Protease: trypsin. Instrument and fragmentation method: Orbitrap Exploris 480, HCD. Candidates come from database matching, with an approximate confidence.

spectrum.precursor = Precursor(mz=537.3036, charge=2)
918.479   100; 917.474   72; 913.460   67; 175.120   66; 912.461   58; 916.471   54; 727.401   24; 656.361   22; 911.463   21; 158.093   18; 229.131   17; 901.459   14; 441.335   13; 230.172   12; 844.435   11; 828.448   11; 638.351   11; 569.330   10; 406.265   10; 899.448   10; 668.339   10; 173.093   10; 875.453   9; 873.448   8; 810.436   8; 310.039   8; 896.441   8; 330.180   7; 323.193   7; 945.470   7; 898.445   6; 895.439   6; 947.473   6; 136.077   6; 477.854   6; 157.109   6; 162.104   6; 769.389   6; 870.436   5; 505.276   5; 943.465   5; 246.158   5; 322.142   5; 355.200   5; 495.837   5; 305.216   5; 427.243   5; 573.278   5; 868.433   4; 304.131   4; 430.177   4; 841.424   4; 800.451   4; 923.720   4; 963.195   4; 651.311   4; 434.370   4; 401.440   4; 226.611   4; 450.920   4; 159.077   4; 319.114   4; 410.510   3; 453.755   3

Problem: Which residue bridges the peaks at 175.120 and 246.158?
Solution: gap=71.038; residue=alanine (A); residue mass=71.037

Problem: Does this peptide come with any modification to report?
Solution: Yep: a TMTpro tag on the N-terminus.

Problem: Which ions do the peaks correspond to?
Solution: y1 +R 175.120, y2 +A 246.158, y5 +SAT 505.276, y6 +Y 668.339, b1 +(tmtpro)-T 406.265, b2 +Y 569.330, b3 +S 656.361, b4 +A 727.401, b5 +T 828.448, y1-H2O 157.109, y1-NH3 158.093, y2-NH3 229.131, y3-NH3 330.180, y6-NH3 651.311, b3-H2O 638.351, b5-H2O 810.436, a5 800.451, int. YSA-H2O 304.131, int. YSA 322.142, imm. Y 136.077, intact tag 305.216

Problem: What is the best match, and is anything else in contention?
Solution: (tmtpro)-TYSATAR - 0.99

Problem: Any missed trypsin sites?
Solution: Missed cleavages: none.